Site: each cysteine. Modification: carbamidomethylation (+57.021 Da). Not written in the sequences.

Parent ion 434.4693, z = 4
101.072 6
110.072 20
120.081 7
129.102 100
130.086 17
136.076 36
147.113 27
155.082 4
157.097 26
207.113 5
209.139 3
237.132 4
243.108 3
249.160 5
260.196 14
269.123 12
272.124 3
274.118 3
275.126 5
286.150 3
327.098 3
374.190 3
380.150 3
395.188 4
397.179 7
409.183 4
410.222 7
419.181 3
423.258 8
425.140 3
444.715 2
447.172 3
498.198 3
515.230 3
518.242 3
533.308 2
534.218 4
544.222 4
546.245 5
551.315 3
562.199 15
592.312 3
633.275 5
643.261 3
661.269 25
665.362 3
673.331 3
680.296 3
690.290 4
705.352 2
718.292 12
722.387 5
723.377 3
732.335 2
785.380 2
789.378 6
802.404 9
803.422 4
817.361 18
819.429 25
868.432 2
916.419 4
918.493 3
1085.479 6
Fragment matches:
imm(Q)	101.072
imm(H)	110.072
a2	129.102
y1-NH3	130.086
imm(Y)	136.076
y1	147.113
internal PG	155.082
b2	157.097
internal HV-CO	209.139
internal HV	237.132
internal NQ	243.108
y2	260.196
internal PGN	269.123
internal GVN(deam)	272.124
internal HH	275.126
internal PGNQ	397.179
b8(2+)	409.183
y7(2+)	410.222
y3	423.258
internal N(deam)GDH	425.140
internal GDHH	447.172
y4-H2O	533.308
y4	551.315
y5	665.362
internal PGNQYL	673.331
b7	680.296
y6-NH3	705.352
y6	722.387
y7-NH3	802.404
b8	817.361
y7	819.429
b9	916.419
y8	918.493
Candidates:
#1 VGVN(deam)GDHHVPGNQYLK - 0.90
Chemical formula: C76H115N23O24; Calculated monoisotopic mass: 1733.8485 Da; Precursor error: -0.3 ppm; Intensity explained: 72%; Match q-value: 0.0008

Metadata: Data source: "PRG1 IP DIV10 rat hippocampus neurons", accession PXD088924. This sample is of Rattus norvegicus origin. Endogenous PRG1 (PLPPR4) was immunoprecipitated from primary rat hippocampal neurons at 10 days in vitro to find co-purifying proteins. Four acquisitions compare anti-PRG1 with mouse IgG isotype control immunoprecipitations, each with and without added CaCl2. Recorded for this sample: material: primary hippocampal neurons, immunoprecipitate; time: 10 days in vitro. Digest: trypsin. The spectra were recorded on Q Exactive HF-X. The software merged each recognised isotope cluster into one peak at charge 1.